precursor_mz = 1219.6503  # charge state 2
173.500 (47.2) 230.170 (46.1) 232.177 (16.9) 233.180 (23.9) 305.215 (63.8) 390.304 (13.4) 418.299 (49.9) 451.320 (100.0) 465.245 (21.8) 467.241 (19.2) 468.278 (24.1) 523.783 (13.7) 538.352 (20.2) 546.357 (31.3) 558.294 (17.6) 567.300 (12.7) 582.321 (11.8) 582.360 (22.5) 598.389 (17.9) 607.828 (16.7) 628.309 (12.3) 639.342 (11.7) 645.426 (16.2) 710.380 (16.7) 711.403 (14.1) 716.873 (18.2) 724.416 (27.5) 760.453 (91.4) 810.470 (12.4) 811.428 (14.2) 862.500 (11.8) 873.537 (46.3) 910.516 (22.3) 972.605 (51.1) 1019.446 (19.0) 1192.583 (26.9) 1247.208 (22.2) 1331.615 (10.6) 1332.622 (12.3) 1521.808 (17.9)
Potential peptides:
1. (+304.21)-YNGATYQNDIALVEMK(+304.21), near certain, 99%
Modifications: a TMTpro tag on the N-terminus and a TMTpro tag on K16
Chemical formula: C96[13C]14H174N22[15N]4O33S
Monoisotopic mass: 2437.2808 Da
Precursor error: +2.1 ppm
Bonds covered: 10 of 15
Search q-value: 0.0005
Order not fixed by the main ion series: Y6-D9, I10-L12
Marked peaks: cleaved tag (305.215), y1 (451.320), b1 (468.278), b2 (582.321), y2 (582.360), b3 (639.342), b4 (710.380), y3 (711.403), y4 (810.470), b5 (811.428), b9 (1331.615), b9 M+1 (1332.622)

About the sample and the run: In terms of species, the sample is from Rattus norvegicus. Whole brain lysed in urea, Lys-C and trypsin digestion, 11-plex or 16-plex TMT labelling, offline basic reversed-phase fractionation, acidic LC-MS/MS on Orbitrap Fusion. Recorded for this sample: material: whole brain. The protease used was trypsin. These are HCD spectra acquired on Orbitrap Fusion.